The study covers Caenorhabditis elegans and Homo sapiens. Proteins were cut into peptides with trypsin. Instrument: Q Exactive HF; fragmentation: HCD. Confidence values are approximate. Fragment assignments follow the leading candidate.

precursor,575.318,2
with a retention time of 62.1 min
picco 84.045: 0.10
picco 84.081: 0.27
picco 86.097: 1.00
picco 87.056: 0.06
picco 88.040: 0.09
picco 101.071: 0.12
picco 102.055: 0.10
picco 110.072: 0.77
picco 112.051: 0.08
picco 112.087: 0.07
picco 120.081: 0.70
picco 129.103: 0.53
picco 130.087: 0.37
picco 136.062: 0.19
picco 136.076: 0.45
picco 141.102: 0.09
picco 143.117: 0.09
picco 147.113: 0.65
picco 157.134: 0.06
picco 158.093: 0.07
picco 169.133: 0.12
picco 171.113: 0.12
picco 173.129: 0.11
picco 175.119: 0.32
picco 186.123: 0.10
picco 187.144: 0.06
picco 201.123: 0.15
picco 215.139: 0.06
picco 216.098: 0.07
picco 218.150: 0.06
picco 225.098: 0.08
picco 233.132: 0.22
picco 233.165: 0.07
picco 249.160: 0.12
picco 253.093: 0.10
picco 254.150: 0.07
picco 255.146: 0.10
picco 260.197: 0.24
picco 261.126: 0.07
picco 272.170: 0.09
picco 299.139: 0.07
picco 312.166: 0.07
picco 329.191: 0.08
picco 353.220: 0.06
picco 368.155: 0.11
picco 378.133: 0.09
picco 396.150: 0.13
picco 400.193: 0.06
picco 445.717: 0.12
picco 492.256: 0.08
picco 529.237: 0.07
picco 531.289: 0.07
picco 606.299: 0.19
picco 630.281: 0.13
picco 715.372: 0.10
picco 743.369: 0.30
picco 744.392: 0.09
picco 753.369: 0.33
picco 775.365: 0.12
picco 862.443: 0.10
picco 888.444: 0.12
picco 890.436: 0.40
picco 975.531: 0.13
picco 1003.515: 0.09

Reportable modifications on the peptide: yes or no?
No modifications to list.

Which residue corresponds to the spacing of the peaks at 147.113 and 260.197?
Taking the difference yields 113.084, in agreement with leucine or isoleucine (L/I), residue mass 113.084.

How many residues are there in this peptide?
A total of 9 residues.

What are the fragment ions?
y1 +K (147.113); y2 +L (260.197); b3 +RQD (400.193); b4 +E (529.237); b5 +T (630.281); b6 +L (743.369); b7 +F (890.436); b7²⁺ (445.717); b8 +L (1003.515); y1-H2O (129.103); y1-NH3 (130.087); a6 (715.372); a7 (862.443); a8 (975.531); Imm-E-H2O (84.045); Imm-K-NH3 (84.081); Imm-L/I (86.097); Imm-D (88.040); Imm-Q (101.071); Imm-E (102.055); Imm-R-NH3 (112.087); Imm-F (120.081)

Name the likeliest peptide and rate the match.
RQDETLFLK (0.99)

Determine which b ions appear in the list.
b3, b4, b5, b6, b7 and b8.